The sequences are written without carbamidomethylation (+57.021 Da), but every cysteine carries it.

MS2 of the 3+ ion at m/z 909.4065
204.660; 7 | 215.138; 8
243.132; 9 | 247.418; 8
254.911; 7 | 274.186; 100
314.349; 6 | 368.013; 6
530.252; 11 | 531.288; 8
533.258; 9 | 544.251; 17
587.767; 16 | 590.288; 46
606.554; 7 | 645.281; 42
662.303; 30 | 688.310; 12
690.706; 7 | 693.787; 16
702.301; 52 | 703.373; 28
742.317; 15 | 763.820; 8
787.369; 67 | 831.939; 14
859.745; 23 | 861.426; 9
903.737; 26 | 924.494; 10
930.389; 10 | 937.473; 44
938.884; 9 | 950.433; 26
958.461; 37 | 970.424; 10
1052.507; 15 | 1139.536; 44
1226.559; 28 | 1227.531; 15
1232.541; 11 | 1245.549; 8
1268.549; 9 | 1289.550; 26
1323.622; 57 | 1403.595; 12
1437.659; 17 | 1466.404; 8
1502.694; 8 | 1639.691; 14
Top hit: SPAYRPDYHSDNPSSDSFLGSGDVR, almost certain
PTMs: none
Chemical formula: C116H168N34O43
From protein: Sentrin-specific protease 1 (Senp1, P59110)
Species: Mus musculus
Precursor neutral mass: 2725.198 Da
Residues the ladder does not order: S1-D7, G20-D23, V24-R25
Fragment matches: y2 (274.186), y6 (590.288), y7 (703.373), y9 (937.473), y10 (1052.507), y11 (1139.536), y12 (1226.559), y13 (1323.622), y13++ (662.303), y14 (1437.659), y18++ (970.424), b7 (787.369), b8 (950.433), b9++ (544.251), b10++ (587.767), b11 (1289.550), b11++ (645.281), b12 (1403.595), b12++ (702.301), b17++ (938.884), y22-NH3++ (1227.531), b12-NH3++ (693.787), b13-NH3++ (742.317), p-NH3+++ (903.737)

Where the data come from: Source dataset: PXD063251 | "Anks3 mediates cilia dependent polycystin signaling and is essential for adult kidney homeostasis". Sample source (organism): Mus musculus. Sample details: strain: Pkd1 flox/flox; Pax8rtTA; TetOCre; material: primary kidney cell culture; extract: anti-Anks3 immunoprecipitate, 75 kDa gel band. The digest was prepared with trypsin. Instrument = Q Exactive Plus.